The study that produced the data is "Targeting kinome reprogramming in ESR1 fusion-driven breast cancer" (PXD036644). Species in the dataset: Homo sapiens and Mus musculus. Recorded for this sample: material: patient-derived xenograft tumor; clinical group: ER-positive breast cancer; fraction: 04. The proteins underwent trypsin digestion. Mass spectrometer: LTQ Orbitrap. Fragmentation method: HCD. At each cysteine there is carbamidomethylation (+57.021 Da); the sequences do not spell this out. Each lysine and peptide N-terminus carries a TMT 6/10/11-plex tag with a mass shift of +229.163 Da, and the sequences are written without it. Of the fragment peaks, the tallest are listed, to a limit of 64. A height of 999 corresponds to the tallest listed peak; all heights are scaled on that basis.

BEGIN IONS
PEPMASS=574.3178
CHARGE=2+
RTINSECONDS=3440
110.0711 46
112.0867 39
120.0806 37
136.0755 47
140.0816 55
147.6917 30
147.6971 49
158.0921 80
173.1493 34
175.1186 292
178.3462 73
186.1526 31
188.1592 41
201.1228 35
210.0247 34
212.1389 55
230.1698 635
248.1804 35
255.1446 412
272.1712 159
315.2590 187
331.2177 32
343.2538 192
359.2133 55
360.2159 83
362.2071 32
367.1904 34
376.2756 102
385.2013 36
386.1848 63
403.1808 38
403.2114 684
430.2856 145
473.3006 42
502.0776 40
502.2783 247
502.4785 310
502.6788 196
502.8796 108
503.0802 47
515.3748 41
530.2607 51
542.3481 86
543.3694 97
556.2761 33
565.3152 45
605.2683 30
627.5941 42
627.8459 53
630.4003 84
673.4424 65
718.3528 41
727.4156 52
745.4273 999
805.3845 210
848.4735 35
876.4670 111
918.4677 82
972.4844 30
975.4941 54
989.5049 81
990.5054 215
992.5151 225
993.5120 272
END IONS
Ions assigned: 175.1186 -> y1 | 272.1712 -> y2 | 403.2114 -> y3 | 605.2683 -> y5 | 718.3528 -> y6 | 805.3845 -> y7 | 343.2538 -> b1 | 430.2856 -> b2 | 543.3694 -> b3 | 630.4003 -> b4 | 745.4273 -> b5 | 876.4670 -> b6 | 158.0921 -> y1-NH3 | 255.1446 -> y2-NH3 | 385.2013 -> y3-H2O | 386.1848 -> y3-NH3 | 727.4156 -> b5-H2O | 315.2590 -> a1 | 515.3748 -> a3 | 848.4735 -> a6 | 565.3152 -> parent-H2O++ | 201.1228 -> internal-SL | 403.1808 -> internal-SLSD | 112.0867 -> imm R-NH3 | 230.1698 -> intact tag
ID: ISLSDMPR 99%
Mods: only the fixed ones; Chemical formula: C46[13C]4H87N12[15N]O15S; Intensity explained: 60%; Backbone bonds with an ion: 7 of 7; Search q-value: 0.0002; Neutral mass: 1146.621 Da; Residues the ladder does not order: none